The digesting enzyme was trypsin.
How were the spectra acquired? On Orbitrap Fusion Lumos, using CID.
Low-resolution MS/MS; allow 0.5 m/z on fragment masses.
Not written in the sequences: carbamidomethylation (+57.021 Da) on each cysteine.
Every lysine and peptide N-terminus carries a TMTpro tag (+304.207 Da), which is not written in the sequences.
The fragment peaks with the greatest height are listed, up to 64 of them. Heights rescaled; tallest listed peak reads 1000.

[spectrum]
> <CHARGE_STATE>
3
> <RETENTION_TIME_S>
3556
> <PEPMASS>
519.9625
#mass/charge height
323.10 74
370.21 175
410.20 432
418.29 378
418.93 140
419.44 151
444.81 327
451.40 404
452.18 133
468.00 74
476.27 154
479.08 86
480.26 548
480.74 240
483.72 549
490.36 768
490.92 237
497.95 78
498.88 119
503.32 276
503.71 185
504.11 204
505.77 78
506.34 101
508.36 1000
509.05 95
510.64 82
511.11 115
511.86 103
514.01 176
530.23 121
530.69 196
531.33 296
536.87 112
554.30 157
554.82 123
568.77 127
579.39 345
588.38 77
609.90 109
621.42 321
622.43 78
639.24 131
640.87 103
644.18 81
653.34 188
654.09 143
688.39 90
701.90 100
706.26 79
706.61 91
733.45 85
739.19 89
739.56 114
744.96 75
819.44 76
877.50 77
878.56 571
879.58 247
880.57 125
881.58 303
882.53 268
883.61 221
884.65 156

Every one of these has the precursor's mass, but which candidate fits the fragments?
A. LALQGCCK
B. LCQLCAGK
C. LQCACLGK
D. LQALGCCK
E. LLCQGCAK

B, LCQLCAGK. b and y ion matches: 3 for A, 9 for B, 6 for C, 3 for D and 7 for E.

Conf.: very high
Fragment annotation: {"370.21": "y4++", "410.20": "b4++", "418.29": "b1", "451.40": "y1", "490.36": "b5++ or y2-H2O", "508.36": "y2", "554.30": "b7++", "579.39": "y3", "688.39": "b3-H2O", "706.26": "b3", "739.56": "y4", "819.44": "b4"}